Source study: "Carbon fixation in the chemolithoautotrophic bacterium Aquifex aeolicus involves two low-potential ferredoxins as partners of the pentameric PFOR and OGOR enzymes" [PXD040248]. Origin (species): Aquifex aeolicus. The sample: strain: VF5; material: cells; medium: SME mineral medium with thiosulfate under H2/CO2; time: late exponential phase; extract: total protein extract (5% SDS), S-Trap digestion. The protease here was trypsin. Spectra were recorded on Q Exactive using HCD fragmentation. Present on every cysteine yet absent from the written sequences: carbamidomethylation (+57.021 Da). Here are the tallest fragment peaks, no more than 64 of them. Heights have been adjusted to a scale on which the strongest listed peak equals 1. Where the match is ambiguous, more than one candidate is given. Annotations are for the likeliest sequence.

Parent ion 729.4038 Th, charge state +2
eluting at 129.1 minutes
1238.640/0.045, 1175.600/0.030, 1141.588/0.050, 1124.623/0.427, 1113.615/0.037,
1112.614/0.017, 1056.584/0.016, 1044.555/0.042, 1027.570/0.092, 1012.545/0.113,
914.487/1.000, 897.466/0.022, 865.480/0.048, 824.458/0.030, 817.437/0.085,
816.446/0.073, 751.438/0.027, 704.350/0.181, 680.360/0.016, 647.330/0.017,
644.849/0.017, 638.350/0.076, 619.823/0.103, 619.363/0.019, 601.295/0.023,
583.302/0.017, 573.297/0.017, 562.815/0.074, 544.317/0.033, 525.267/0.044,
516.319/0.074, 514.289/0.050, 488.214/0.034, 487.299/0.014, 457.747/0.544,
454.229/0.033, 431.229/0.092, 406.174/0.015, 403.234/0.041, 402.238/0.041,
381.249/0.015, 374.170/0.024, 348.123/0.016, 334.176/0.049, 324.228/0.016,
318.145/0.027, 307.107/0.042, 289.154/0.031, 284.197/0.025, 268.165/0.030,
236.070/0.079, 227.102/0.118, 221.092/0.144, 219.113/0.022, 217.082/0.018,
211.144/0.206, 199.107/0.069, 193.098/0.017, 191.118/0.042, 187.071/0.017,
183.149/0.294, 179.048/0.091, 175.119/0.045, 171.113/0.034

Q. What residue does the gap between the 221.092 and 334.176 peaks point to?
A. Gap: 113.084 | Match: leucine or isoleucine (L/I) | Residue mass: 113.084

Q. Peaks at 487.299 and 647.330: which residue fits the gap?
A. The gap amounts to 160.031; the matching residue is cysteine (C) with carbamidomethylation at residue mass 160.031.

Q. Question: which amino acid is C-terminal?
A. It is arginine (R).

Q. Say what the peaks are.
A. 914.49 y8, 457.75 y8++, 1124.62 y10, 183.15 internal-LP-CO, 211.14 internal-LP, 704.35 y6, 221.09 b2, 1027.57 y9, 431.23 b4, 817.44 y7, 562.82 y10++, 516.32 a5, 514.29 y9++, 334.18 b3, 175.12 y1, 403.23 a4, 171.11 internal-GL, 544.32 b5, 268.17 internal-GLP, 897.47 y8-NH3, 619.36 y11++, 193.10 a2, 647.33 y5, 324.23 internal-LPL, 381.25 internal-GLPL, 487.30 y4

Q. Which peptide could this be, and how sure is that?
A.
#1 YGLPLPLGCNVVR (confidence 99%)

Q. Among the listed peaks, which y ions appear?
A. y1, y4, y5, y6, y7, y8, y9, y10 and y11.

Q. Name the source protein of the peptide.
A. 1,4-dihydroxy-6-naphtoate synthase (mqnD, O66654), residues 170 to 182.